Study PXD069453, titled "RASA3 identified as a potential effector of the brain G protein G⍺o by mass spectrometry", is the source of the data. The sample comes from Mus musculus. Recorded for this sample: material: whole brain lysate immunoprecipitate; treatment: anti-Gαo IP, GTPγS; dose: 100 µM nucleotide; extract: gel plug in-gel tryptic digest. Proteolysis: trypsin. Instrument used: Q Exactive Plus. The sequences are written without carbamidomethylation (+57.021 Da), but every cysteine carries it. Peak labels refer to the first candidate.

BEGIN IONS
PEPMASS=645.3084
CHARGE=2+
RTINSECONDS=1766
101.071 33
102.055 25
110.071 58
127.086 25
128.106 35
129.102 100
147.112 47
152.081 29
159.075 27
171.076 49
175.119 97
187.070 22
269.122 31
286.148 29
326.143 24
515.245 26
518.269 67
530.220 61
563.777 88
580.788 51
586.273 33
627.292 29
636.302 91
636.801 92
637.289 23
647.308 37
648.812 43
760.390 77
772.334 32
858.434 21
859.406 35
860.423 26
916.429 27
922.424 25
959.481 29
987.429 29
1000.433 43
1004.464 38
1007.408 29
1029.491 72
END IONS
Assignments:
175.119  y1
518.269  y5
647.308  y6
760.390  y7
1004.464  y9
580.788  y10²⁺
286.148  b2
530.220  b4
772.334  b6
987.429  b9
269.122  b2-NH3
102.055  a1
636.302  precursor-H2O²⁺
636.801  precursor-NH3²⁺
159.075  int SA
101.071  imm. Q
Candidates:
  EREDLESAGQR (99%)
Formula: C50H84N18O22
Calculated monoisotopic mass: 1288.6008 Da
Intensity explained: 46%
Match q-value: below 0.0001
Protein: Capping protein-inhibiting regulator of actin dynamics (Cracd, Q5PR69)
Protein positions: 523-533
Species: Mus musculus
Observed mass: 1288.602 Da